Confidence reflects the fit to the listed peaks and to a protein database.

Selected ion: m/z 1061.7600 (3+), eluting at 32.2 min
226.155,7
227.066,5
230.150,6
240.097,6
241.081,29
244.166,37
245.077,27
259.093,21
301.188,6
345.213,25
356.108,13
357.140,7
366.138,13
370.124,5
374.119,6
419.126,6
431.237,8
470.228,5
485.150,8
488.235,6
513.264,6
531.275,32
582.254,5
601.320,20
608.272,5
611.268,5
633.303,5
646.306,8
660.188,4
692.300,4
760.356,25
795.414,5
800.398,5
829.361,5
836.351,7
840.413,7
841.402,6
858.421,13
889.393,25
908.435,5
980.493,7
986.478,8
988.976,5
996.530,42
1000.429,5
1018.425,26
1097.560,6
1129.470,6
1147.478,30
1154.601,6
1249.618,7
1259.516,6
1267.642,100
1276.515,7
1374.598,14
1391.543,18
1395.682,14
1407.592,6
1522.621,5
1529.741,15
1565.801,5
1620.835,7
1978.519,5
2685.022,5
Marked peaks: 244.166 -> y_2, 345.213 -> y_3, 531.275 -> y_5, 646.306 -> y_6, 760.356 -> y_7, 889.393 -> y_8, 1018.425 -> y_9, 1147.478 -> y_10, 1276.515 -> y_11, 1391.543 -> y_12, 230.150 -> b_2, 488.235 -> b_4, 601.320 -> b_5, 858.421 -> b_7, 986.478 -> b_8, 1374.598 -> b_12, 226.155 -> y_2-H2O, 513.264 -> y_5-H2O, 1000.429 -> y_9-H2O, 1129.470 -> y_10-H2O, 470.228 -> b_4-H2O, 840.413 -> b_7-H2O, 841.402 -> b_7-NH3, 227.066 -> int ED-H2O, 241.081 -> int EE-H2O, 245.077 -> int ED, 259.093 -> int EE, 356.108 -> int EED-H2O, 374.119 -> int EED, 419.126 -> int C(+57.02)EE
Peptide call: TKEELEQQTDGDC(+57.02)EEDEEEENDGETPK, 0.99
Elemental formula: C124H191N33O63S | Calculated mass: 3182.2477 Da | Bonds covered: 16 of 26 | From protein: Translocation protein SEC62 (SEC62, Q99442) | Position in protein: 367-393 | Organism: Homo sapiens | Measured neutral mass: 3182.258 Da | Stretches of unproven order: T1-K2, E6-Q7, T9-D12, C13-E15, G23-E24, P26-K27

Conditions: The sample is from Homo sapiens. The study builds a deep protein sequence database for metastatic melanoma lymph node metastases in search of biomarkers. This dataset holds four patient metastases analysed with an offline strong cation exchange (SCX) step before LC-MS/MS, with each salt-step fraction injected in technical replicate. A sister dataset analysed ten metastases without fractionation. Sample details: material: lymph node metastasis tissue; clinical group: metastatic melanoma; extract: tryptic peptides, SCX fractionated; method: nano-LC C18, Q Exactive top10 DDA; fraction: SCX fraction 100 mM KCl. Dissociation method: HCD.